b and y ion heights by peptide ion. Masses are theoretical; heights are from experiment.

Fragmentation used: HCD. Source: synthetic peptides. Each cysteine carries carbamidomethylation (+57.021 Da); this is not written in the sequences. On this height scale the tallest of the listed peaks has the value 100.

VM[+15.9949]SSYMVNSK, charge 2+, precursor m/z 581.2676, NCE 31
147.113 7 y1
234.145 9 y2
247.111 20 b2
334.143 6 b3
348.188 27 y3
421.175 1 b4
447.256 17 y4
531.733 10 y9(2+)
578.297 17 y5
715.279 1 b6
741.360 16 y6
828.392 19 y7
915.424 100 y8
1062.459 11 y9

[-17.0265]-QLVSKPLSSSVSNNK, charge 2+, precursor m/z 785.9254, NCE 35
147.113 12 y1
225.123 3 b2
261.156 20 y2
324.192 20 b3
375.199 14 y3
411.224 17 b4
462.231 41 y4
516.770 6 y10(2+)
539.319 2 b5
561.299 9 y5
580.817 7 y11(2+)
624.333 2 y12(2+)
636.372 5 b6
648.331 10 y6
735.363 12 y7
749.456 3 b7
822.395 22 y8
935.479 9 y9
1010.552 2 b10
1032.532 100 y10
1109.620 1 b11
1160.627 5 y11
1247.659 5 y12
1310.695 2 b13

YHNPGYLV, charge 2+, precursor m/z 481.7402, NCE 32
118.086 71 y1
231.170 47 y2
285.127 8 b5(2+)
301.130 81 b2
415.172 95 b3
423.201 2 b7(2+)
548.308 2 y5
569.247 59 b5
732.310 100 b6
845.394 18 b7

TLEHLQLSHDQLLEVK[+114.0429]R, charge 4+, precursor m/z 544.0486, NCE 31
175.119 10 y1
215.139 13 b2
258.666 4 y3(2+)
323.188 1 y4(2+)
344.182 1 b3
379.730 2 y5(2+)
417.257 23 y2
434.886 13 b11(3+)
481.241 6 b4
516.325 33 y3
530.283 5 b9(2+)
587.796 17 b10(2+)
594.325 4 b5
610.671 7 y14(3+)
626.344 4 y9(2+)
645.368 70 y4
651.826 100 b11(2+)
653.685 12 y15(3+)
667.025 1 b16(3+)
669.860 4 y10(2+)
691.380 8 y16(3+)
708.367 63 b12(2+)
722.383 5 b6
726.402 5 y11(2+)
758.452 20 y5
764.910 7 b13(2+)
790.431 4 y12(2+)
829.431 8 b14(2+)
835.467 2 b7
846.973 8 y13(2+)
871.536 3 y6
922.499 3 b8
1114.621 1 y8
1174.585 1 b10

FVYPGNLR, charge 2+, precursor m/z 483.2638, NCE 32
175.119 5 y1
247.144 29 b2
278.664 27 y5(2+)
360.195 6 y6(2+)
459.267 14 y4
556.320 100 y5
719.383 66 y6
818.452 6 y7

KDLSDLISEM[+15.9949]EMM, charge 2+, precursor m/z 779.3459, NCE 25
150.058 17 y1
244.129 3 b2
281.099 27 y2
357.213 8 b3
393.224 7 b7(2+)
410.141 4 y3
444.245 4 b4
557.177 13 y4
559.272 10 b5
574.779 14 b10(2+)
639.300 65 b11(2+)
672.356 21 b6
686.219 4 y5
704.820 9 b12(2+)
773.251 29 y6
785.440 100 b7
872.472 10 b8
886.336 8 y7
999.420 3 y8
1001.515 14 b9
1148.550 10 b10
1277.593 26 b11
1408.633 3 b12

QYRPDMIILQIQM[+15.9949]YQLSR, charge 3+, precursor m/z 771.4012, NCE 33
175.119 19 y1
262.151 21 y2
292.129 4 b2
375.235 19 y3
396.179 4 b6(2+)
452.721 20 b7(2+)
503.294 18 y4
509.263 24 b8(2+)
527.771 3 y8(2+)
565.805 3 b9(2+)
629.834 9 b10(2+)
660.310 17 b5
666.357 32 y5
686.376 3 b11(2+)
750.406 4 b12(2+)
791.350 43 b6
813.392 25 y6
904.435 100 b7
905.455 40 b14(2+)
941.451 43 y7
1017.519 81 b8
1054.535 31 y8
1130.603 29 b9
1182.594 26 y9
1258.661 21 b10

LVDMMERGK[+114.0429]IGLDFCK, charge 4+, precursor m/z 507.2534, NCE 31
147.113 14 y1
213.160 24 b2
307.143 17 y2
328.187 4 b3
426.718 2 y7(2+)
454.212 21 y3
523.262 3 y12(3+)
566.942 7 y13(3+)
569.239 25 y4
576.298 2 y9(2+)
605.285 4 y14(3+)
638.307 3 y15(3+)
654.348 10 y10(2+)
682.323 10 y5
718.869 33 y11(2+)
739.344 49 y6
784.390 100 y12(2+)
849.910 29 y13(2+)
852.428 17 y7
907.423 36 y14(2+)
1151.588 3 y9

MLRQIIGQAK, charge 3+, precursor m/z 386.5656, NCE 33
147.113 59 y1
201.120 11 b3(2+)
218.150 61 y2
245.132 4 b2
265.149 10 b4(2+)
346.208 7 y3
401.233 42 b3
403.230 100 y4
457.283 16 y8(2+)
470.773 3 b8(2+)
513.825 29 y9(2+)
516.314 42 y5
529.292 69 b4
629.398 4 y6
642.376 41 b5

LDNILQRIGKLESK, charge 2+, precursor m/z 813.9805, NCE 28
234.145 29 y2
343.161 21 b3
363.187 14 y3
456.245 7 b4
476.271 14 y4
632.890 7 b11(2+)
661.388 14 y6
697.412 43 b12(2+)
699.925 100 y12(2+)
740.928 14 b13(2+)
757.438 7 y13(2+)
853.489 7 b7
966.573 7 b8
1058.632 7 y9
1151.690 14 b10
1171.716 14 y10
1264.774 7 b11
1393.816 14 b12

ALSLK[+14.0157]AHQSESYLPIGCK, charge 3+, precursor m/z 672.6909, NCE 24
147.113 4 y1
185.128 21 b2
307.143 5 y2
364.165 22 y3
368.229 3 b7(2+)
432.259 64 b8(2+)
475.775 22 b9(2+)
540.296 38 b10(2+)
574.302 100 y5
583.812 23 b11(2+)
598.392 3 b6
665.344 32 b12(2+)
687.386 27 y6
721.886 34 b13(2+)
735.451 37 b7
816.414 5 y14(2+)
850.449 19 y7
916.472 11 y16(2+)
937.481 30 y8
1066.524 10 y9
1153.556 27 y10

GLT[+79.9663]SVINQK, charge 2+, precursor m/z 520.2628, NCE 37
147.113 24 y1
171.113 29 b2
275.171 26 y2
301.187 3 y5(2+)
352.127 12 b3
389.214 88 y3
502.298 100 y4
601.367 42 y5
688.399 61 y6

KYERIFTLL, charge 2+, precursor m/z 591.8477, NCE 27
132.102 22 y1
245.186 31 y2
292.166 6 b2
346.234 3 y3
419.235 5 b6(2+)
469.758 54 b7(2+)
526.300 100 b8(2+)
577.309 8 b4
690.393 11 b5
762.487 9 y6
837.462 23 b6
891.530 40 y7
938.509 36 b7
1051.594 32 b8
1054.593 99 y8